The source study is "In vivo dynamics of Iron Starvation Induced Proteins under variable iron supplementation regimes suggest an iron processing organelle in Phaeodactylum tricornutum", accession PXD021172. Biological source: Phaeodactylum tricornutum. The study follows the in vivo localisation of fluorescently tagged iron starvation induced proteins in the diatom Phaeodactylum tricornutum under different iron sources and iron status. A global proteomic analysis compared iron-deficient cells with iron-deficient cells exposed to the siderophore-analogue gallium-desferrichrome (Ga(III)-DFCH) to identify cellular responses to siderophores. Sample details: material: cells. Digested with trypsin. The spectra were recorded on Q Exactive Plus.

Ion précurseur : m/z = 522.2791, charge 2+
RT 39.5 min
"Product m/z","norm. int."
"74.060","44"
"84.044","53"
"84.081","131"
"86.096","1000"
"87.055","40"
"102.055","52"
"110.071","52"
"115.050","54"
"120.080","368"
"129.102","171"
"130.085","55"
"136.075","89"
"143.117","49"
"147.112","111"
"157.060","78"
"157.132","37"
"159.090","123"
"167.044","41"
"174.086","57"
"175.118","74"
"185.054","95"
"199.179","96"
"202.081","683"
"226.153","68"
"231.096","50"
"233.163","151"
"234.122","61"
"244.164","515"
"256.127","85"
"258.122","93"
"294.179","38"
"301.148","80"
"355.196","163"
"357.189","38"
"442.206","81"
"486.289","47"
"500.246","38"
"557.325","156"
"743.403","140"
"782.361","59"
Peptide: SNVWAIEPK
How sure: firm, 99%
Lower-ranked matches: nothing close
Theoretical neutral mass: 1042.5447 Da | Explained intensity: 72% | Bonds covered: 6 of 8 | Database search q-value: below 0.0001 | Protein: Uncharacterized protein (PHATRDRAFT_49871, B7GC50) | Organism: Phaeodactylum tricornutum | Precursor neutral mass: 1042.544 Da | Order not shown by the fragments: S1-N2, I6-E7
Fragment ions: immonium E-H2O at 84.044; immonium K-NH3 at 84.081; immonium L/I at 86.096; immonium N at 87.055; immonium E at 102.055; y1-H2O at 129.102; y1-NH3 at 130.085; y1 at 147.112; immonium W at 159.090; a2 at 174.086; b2-NH3 at 185.054; b2 at 202.081; y2-H2O at 226.153; y2 at 244.164; internal-WA at 258.122; b3 at 301.148; y3-H2O at 355.196; internal-VWA at 357.189; y4 at 486.289; internal-WAIE at 500.246; y5 at 557.325; y6 at 743.403